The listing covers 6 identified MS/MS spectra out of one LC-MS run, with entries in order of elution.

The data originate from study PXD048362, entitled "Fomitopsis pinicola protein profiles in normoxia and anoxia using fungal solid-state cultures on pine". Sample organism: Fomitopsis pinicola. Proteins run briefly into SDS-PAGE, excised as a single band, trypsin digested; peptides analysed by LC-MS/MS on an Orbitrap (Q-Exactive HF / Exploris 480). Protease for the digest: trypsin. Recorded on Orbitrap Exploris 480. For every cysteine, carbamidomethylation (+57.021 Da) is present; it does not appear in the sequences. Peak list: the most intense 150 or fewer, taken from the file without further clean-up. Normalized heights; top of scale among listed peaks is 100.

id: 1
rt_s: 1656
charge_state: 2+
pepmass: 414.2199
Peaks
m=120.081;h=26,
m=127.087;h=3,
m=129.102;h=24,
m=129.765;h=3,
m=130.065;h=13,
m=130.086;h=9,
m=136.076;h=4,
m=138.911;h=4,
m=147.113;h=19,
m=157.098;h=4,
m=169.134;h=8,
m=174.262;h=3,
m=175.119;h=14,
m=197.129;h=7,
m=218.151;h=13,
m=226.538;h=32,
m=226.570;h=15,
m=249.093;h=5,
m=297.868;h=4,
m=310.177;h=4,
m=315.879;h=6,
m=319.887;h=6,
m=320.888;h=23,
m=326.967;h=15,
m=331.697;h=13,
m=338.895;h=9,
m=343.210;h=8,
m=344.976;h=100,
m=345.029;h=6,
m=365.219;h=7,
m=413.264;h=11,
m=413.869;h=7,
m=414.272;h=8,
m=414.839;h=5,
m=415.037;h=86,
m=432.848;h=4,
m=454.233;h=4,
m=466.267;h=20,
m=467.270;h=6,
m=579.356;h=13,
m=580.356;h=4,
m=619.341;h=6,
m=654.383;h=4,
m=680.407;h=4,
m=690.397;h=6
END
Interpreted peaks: 147.113 y1 | 218.151 y2 | 365.219 y3 | 466.267 y4 | 579.356 y5 | 680.407 y6 | 249.093 b2 | 129.102 y1-H2O | 130.086 y1-NH3 | 331.697 y6-H2O²⁺ | 120.081 immonium F | 467.270 y4 13C | 580.356 y5 13C
Interpretation: M[+15.9949]TLTFAK (confident, 99%)

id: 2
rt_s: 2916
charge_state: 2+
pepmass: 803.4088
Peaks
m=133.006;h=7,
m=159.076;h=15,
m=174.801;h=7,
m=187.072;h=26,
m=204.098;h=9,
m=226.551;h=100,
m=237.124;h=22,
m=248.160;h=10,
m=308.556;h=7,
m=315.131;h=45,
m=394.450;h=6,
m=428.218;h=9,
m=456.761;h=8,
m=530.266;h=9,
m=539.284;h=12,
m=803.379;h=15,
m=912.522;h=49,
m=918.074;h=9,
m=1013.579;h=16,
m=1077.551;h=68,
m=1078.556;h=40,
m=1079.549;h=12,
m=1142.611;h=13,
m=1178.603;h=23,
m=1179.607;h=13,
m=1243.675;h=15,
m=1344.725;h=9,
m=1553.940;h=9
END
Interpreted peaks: 248.160 y2 | 1077.551 y9 | 539.284 y9²⁺ | 1178.603 y10 | 187.072 b2 | 315.131 b3 | 428.218 b4 | 159.076 a2 | 1078.556 y9 13C | 1179.607 y10 13C
Interpretation: DAQLTPEQQYALTK (fairly confident, 90%)

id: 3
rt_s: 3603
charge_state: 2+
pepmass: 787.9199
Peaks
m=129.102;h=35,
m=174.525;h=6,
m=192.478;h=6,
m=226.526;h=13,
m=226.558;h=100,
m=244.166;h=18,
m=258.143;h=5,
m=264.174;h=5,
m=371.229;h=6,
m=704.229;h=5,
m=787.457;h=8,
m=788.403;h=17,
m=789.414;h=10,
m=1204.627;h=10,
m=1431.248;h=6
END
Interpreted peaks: 244.166 y2 | 1204.627 y10 | 258.143 b2 | 371.229 b3 | 129.102 y1-H2O
Interpretation: [+42.0106]-SKLEYTPVEEIPK (fairly confident, 90%)

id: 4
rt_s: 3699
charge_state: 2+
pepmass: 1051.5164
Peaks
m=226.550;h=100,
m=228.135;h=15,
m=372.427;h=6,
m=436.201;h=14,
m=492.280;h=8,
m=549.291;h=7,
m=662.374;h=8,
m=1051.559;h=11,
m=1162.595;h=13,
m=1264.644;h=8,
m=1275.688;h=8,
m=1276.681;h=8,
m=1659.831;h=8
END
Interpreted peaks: 436.201 y4 | 549.291 y5 | 662.374 y6 | 1162.595 y11 | 1275.688 y12 | 1659.831 y16 | 228.135 b2 | 1276.681 y12 13C
Interpretation: VQTGGPDGDLGSNEILLSSDK (fairly confident, 90%)

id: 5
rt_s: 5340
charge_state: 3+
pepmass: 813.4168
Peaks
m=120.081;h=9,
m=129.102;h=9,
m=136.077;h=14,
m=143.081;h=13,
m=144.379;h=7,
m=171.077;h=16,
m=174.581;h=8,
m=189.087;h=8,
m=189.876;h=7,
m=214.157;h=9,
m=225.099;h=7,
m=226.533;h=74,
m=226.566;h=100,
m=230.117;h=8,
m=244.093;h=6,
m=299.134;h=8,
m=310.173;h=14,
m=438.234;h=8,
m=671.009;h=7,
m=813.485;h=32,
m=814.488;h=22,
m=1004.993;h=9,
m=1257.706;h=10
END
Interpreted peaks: 310.173 y2 | 438.234 y3 | 1257.706 y11 | 1004.993 y17²⁺ | 189.087 b2 | 129.102 y1-H2O | 171.077 b2-H2O | 299.134 b3-H2O | 120.081 immonium F | 136.077 immonium Y
Interpretation: STQLDDQFVFSHIQLAVAQYK (fairly confident, 90%)

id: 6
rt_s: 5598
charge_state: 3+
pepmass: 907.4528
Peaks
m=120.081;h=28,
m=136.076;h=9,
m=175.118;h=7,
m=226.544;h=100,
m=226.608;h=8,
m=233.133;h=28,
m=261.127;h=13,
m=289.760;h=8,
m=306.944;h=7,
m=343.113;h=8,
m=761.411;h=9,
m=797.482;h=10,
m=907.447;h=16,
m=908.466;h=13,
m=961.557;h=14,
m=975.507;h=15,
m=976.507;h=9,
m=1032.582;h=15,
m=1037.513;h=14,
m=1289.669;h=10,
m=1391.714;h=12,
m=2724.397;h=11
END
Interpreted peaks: 175.118 y1 | 961.557 y10 | 1032.582 y11 | 1289.669 y13 | 975.507 y19²⁺ | 261.127 b2 | 233.133 a2 | 907.447 p³⁺ | 120.081 immonium F | 136.076 immonium Y
Interpretation: M[+15.9949]LYEAFPMAFLTEQAGGLATTGTKR (fairly confident, 90%)